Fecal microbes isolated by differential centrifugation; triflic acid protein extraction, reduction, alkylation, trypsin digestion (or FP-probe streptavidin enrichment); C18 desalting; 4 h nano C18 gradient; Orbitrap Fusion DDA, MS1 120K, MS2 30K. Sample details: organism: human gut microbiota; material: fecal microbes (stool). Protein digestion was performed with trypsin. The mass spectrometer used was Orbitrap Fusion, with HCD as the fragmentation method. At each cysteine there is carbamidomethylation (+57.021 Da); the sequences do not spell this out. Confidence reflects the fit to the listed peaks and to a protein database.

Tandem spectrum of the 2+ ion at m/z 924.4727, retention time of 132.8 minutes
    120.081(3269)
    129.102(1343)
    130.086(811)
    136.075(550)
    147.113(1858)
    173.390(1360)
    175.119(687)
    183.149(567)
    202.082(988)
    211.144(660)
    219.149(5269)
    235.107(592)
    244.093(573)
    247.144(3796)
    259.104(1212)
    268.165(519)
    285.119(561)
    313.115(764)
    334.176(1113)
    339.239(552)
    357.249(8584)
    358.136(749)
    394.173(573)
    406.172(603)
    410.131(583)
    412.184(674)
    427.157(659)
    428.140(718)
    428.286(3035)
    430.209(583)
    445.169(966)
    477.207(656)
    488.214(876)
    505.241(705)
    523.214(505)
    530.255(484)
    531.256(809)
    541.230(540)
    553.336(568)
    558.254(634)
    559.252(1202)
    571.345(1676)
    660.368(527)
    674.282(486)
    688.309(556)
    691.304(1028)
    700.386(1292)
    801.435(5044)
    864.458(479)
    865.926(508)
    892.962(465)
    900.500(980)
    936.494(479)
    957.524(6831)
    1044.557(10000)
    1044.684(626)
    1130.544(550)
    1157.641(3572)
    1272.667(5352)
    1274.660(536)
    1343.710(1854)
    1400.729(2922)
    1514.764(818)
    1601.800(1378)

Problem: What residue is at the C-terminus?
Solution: K, that is, lysine.

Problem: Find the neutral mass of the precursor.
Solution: Using (m/z − 1.00728) × 2, the mass is 1846.931 Da.

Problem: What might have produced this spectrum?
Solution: VFSNGADLSGVTEE[Methyl]APLK (probable)

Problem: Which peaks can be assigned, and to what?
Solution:
mz,ion
147.113,y1 +K
357.249,y3 +PL
428.286,y4 +A
571.345,y5 +E[Methyl]
700.386,y6 +E
801.435,y7 +T
900.500,y8 +V
957.524,y9 +G
1044.557,y10 +S
1157.641,y11 +L
1272.667,y12 +D
1343.710,y13 +A
1400.729,y14 +G
1514.764,y15 +N
1601.800,y16 +S
247.144,b2 +VF
334.176,b3 +S
505.241,b5 +NG
691.304,b7 +AD
129.102,y1-H2O
130.086,y1-NH3
339.239,y3-H2O
553.336,y5-H2O
865.926,y17-H2O++
430.209,b4-H2O
488.214,b5-NH3
559.252,b6-NH3
674.282,b7-NH3
1130.544,b12-H2O
219.149,a2
183.149,internal PL-CO
202.082,internal SN
211.144,internal PL
235.107,internal FS
244.093,internal GAD
259.104,internal SNG
358.136,internal NGAD
406.172,internal FSNG
120.081,immonium F

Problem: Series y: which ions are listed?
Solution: y1, y3, y4, y5, y6, y7, y8, y9, y10, y11, y12, y13, y14, y15 and y16.

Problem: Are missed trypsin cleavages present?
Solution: Missed cleavages: none.

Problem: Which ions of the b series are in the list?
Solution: b2, b3, b5 and b7.